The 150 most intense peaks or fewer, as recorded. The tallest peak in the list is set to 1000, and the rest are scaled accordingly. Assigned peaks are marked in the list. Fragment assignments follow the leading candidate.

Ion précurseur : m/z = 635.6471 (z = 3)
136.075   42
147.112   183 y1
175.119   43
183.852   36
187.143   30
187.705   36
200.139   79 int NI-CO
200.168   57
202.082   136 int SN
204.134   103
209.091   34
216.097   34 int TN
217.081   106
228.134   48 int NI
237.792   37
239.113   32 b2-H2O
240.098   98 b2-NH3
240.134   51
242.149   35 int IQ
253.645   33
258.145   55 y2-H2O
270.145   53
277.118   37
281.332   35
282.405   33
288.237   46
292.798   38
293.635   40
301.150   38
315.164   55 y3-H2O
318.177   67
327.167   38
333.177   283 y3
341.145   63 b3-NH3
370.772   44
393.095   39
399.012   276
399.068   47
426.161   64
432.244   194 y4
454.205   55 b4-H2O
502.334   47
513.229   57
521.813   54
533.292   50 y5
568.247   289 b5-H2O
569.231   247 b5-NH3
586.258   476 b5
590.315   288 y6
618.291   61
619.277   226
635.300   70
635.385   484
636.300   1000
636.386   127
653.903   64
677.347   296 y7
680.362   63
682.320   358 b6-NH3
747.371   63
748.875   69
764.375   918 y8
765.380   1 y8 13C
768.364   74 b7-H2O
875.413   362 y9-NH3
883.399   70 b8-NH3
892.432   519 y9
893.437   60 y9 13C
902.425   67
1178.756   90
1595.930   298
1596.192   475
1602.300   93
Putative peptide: QQTNNISNIQSSGTVGEK (prob. 0.99)
Mods: none | Explained intensity: 52% | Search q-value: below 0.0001 | Measured neutral mass: 1903.919 Da | Order not fixed by the main ion series: Q1-N5, I6-I9, G16-E17

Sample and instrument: The sample material stems from Schistosoma mansoni. Recorded for this sample: material: esophageal fragment of adult worm; time: adult, 45 days after mouse infection. Proteins were cut into peptides with trypsin. MS/MS acquired on Q Exactive HF.